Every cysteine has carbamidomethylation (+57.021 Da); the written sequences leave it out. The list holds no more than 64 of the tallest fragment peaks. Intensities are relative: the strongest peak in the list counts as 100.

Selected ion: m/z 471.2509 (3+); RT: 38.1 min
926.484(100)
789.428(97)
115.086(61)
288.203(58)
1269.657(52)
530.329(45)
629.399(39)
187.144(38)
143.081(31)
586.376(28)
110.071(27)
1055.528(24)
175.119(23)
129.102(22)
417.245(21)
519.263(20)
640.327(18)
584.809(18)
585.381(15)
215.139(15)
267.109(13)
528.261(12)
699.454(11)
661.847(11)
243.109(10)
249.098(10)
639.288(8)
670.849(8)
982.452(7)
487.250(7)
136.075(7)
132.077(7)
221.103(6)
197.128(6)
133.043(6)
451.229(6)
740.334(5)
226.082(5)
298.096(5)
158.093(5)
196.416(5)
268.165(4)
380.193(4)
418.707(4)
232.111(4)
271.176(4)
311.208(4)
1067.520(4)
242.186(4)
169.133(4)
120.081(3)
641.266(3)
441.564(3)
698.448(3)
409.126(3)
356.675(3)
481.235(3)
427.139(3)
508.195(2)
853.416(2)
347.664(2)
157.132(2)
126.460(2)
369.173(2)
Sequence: AATLEHCVLEIR
ID confidence: near certain, 99%
Alternative assignments: -
Modified residues: only the fixed ones; Elemental formula: C60H102N18O19S; Calculated mass: 1410.7289 Da; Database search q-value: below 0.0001; Protein match: Phosphoketolase (SMACR_06396, A0A8S8ZI62); Organism: Sordaria macrospora; Measured neutral mass: 1410.731 Da; Peptide ends: one end was not made by the enzyme
Peak assignments: y(1) at 175.119, y(2) at 288.203, y(3) at 417.245, y(4) at 530.329, y(5) at 629.399, y(6) at 789.428, y(7) at 926.484, y(8) at 1055.528, y(9)²⁺ at 584.809, y(10) at 1269.657, y(11)²⁺ at 670.849, b(2) at 143.081, y(1)-NH3 at 158.093, y(2)-NH3 at 271.176, y(8)-H2O²⁺ at 519.263, y(11)-H2O²⁺ at 661.847, a(2) at 115.086, internal-TL-CO at 187.144, internal-TL-H2O at 197.128, internal-TL at 215.139, internal-EH-H2O at 249.098, internal-EH at 267.109, internal-HC at 298.096, internal-LEH at 380.193, internal-EHC-H2O at 409.126, internal-EHC at 427.139, imm. H at 110.071, imm. C(cam) at 133.043

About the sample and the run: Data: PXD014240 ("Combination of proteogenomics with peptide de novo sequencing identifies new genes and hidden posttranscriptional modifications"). The sample originates from Sordaria macrospora. Sample conditions: strain: R19027 (wild type); genotype: wild type; genome: PRJNA391581; material: mycelium; time: 7 days; medium: BMM liquid medium; method: trypsin digestion, pH 8. The sample was digested using trypsin.